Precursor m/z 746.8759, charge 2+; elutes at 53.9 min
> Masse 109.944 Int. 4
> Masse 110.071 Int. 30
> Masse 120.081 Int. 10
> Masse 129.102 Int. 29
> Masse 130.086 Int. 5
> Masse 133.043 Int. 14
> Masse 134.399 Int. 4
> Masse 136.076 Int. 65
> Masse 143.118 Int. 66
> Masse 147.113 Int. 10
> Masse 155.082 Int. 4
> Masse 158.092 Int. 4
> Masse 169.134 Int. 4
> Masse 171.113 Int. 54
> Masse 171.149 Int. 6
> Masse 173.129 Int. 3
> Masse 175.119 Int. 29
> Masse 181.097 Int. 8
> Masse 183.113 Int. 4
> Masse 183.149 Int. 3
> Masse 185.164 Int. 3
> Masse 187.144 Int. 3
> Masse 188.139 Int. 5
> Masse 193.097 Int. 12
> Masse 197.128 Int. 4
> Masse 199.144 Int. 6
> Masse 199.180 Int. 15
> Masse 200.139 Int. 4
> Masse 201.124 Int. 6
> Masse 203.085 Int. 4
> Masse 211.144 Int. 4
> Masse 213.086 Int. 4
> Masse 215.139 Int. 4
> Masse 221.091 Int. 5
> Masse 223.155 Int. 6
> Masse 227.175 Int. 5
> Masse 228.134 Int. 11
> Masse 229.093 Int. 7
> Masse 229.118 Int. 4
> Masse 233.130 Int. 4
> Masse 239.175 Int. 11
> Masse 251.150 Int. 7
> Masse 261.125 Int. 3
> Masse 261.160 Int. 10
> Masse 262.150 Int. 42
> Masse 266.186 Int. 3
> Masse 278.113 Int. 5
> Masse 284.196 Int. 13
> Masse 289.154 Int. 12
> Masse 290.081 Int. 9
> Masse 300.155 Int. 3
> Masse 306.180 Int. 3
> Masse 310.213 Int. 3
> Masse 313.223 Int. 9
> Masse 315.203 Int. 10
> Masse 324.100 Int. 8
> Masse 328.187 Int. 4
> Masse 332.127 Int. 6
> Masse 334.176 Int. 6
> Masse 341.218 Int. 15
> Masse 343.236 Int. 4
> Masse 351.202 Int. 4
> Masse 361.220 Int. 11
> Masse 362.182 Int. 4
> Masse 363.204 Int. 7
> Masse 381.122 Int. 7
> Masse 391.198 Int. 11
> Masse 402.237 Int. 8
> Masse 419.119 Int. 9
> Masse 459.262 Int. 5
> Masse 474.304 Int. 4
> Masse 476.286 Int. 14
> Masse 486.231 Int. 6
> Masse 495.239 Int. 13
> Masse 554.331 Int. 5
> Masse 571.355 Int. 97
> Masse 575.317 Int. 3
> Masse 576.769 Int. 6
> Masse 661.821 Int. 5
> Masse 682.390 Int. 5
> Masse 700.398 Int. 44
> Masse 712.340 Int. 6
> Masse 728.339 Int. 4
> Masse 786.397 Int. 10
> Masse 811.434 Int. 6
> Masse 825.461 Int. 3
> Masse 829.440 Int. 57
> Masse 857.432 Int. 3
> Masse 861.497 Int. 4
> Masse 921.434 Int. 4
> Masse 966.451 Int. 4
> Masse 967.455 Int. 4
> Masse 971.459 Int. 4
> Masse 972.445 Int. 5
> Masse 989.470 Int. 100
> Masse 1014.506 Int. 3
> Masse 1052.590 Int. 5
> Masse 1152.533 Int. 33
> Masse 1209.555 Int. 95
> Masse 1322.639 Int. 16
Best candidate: GILGYC[Carbamidomethyl]EEPLVSR (confidence 99%)
Calculated mass: 1491.7392 Da | Precursor error: -1.3 ppm | Cleavages seen: 11 of 12 | Precursor neutral mass: 1491.737 Da | Residues the ladder does not order: G1-I2
Fragment matches:
y1: 175.12
y2: 262.15
y3: 361.22
y4: 474.30
y5: 571.36
y6: 700.40
y7: 829.44
y8: 989.47
y8^2: 495.24
y9: 1152.53
y9^2: 576.77
y10: 1209.56
y11: 1322.64
y11^2: 661.82
b2: 171.11
b3: 284.20
b4: 341.22
y1-17: 158.09
y5-17: 554.33
y6-18: 682.39
y7-18: 811.43
y8-18: 971.46
y8-17: 972.45
y8-18^2: 486.23
b3-18: 266.19
a2: 143.12
a4: 313.22
int PL-28: 183.15
int GY-28: 193.10
int IL-28: 199.18
int PL: 211.14
int GY: 221.09
int IL: 227.18
int C[Carbamidomethyl]E: 290.08
int PLV: 310.21
int YC[Carbamidomethyl]: 324.10
int LGY: 334.18
int GYC[Carbamidomethyl]: 381.12
Imm-C(cam): 133.04
Imm-Y: 136.08

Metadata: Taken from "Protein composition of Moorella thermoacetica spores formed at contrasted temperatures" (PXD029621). The analysed material came from Moorella thermoacetica ATCC 39073. Proteins were subjected to digestion with trypsin. Instrument = Exactive Plus; fragmentation = HCD.